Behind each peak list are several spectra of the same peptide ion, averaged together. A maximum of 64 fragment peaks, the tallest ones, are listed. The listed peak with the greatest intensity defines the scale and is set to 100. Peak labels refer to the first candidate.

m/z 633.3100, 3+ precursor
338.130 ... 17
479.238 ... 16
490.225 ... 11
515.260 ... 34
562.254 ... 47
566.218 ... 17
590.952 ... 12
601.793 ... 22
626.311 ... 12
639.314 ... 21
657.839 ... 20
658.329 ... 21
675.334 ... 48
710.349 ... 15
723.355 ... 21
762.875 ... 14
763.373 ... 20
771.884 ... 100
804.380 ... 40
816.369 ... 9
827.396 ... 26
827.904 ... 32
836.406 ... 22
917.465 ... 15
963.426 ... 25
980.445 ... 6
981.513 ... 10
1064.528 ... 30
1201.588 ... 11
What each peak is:
y4: 562.254
y5: 675.334
y6: 804.380
y7: 917.465
y8: 1064.528
y9: 1201.588
y10++: 657.839
y11++: 723.355
y12++: 771.884
y13++: 836.406
y12-H2O++: 762.875
y12-NH3++: 763.373
y13-H2O++: 827.396
b3-H2O: 338.130
b5-H2O: 566.218
b7-H2O: 816.369
b8-H2O: 963.426
int(PMLH): 479.238
int(PMLHF): 626.311
y13-H2O++ isotope: 827.904
Interpretation: EPEPMLHFLELWDNK
Confidence: almost certain
Lower-ranked matches: none close
Modifications: none | Elemental formula: C88H128N20O25S | Theoretical neutral mass: 1896.9080 Da | Share of listed intensity explained: 78% | Order not shown by the fragments: E1-P2, W12-K15

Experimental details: The sample under study is from Zea mays. Ions fragmented via CID.